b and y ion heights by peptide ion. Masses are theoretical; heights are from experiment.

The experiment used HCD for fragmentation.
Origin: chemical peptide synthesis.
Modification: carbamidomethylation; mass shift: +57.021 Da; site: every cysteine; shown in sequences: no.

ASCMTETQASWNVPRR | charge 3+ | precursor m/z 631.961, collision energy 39
159.076 17 b2
175.119 100 y1
319.107 11 b3
414.235 12 y6++
428.273 13 y3
457.751 7 y7++
493.270 15 y8++
557.299 15 y9++
607.823 32 y10++
672.344 24 y11++
722.868 58 y12++
788.388 36 y13++
827.464 8 y6
868.404 12 y14++
914.495 9 y7
985.533 10 y8

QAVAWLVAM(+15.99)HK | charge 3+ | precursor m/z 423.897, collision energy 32
147.113 18 y1
200.103 9 b2
251.626 6 y4++
284.172 52 y2
299.171 13 b3
301.160 13 y5++
357.702 7 y6++
370.208 13 b4
431.207 21 y3
450.742 10 y7++
486.260 13 y8++
502.244 92 y4
535.794 2 y9++
556.288 9 b5
562.289 2 b10++
601.313 100 y5
669.372 3 b6
714.397 50 y6
900.476 6 y7
971.513 3 y8

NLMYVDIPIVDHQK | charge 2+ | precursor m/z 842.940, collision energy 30
147.113 4 y1
228.134 55 b2
359.175 57 b3
412.230 17 y3
418.735 2 y7++
522.238 16 b4
527.257 16 y4
621.307 2 b5
626.326 10 y5
663.856 1 y11++
729.376 5 y12++
736.333 8 b6
739.410 2 y6
785.919 70 y13++
836.462 100 y7
849.417 2 b7
949.547 22 y8
1064.573 45 y9
1163.642 39 y10
1326.705 35 y11
1457.746 12 y12

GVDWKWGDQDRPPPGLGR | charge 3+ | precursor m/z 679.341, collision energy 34
157.097 9 b2
175.119 12 y1
272.124 13 b3
298.679 2 y6++
347.206 2 y7++
425.256 15 y8++
458.203 4 b4
499.299 3 y5
546.799 29 y10++
586.298 2 b5
596.352 4 y6
604.313 3 y11++
632.823 35 y12++
672.310 3 b11++
693.404 26 y7
725.863 100 y13++
772.378 3 b6
789.910 42 y14++
829.399 2 b7
849.505 2 y8
882.950 11 y15++
931.453 3 b17++
940.464 14 y16++

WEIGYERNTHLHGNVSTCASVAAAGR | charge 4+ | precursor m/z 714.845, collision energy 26
175.119 5 y1
232.140 5 y2
303.178 12 y3
316.129 9 b2
374.215 31 y4
445.252 100 y5
544.320 31 y6
602.961 8 b15+++
631.352 39 y7
631.971 8 b16+++
632.309 8 y13++
693.680 15 y20+++
702.389 17 y8
854.403 10 b14++
862.420 12 y9
903.937 18 b15++
904.945 12 y18++
947.453 14 b16++
997.977 10 b17++
1048.485 6 b8
1077.992 8 b18++
1113.511 11 b19++
1149.532 12 b9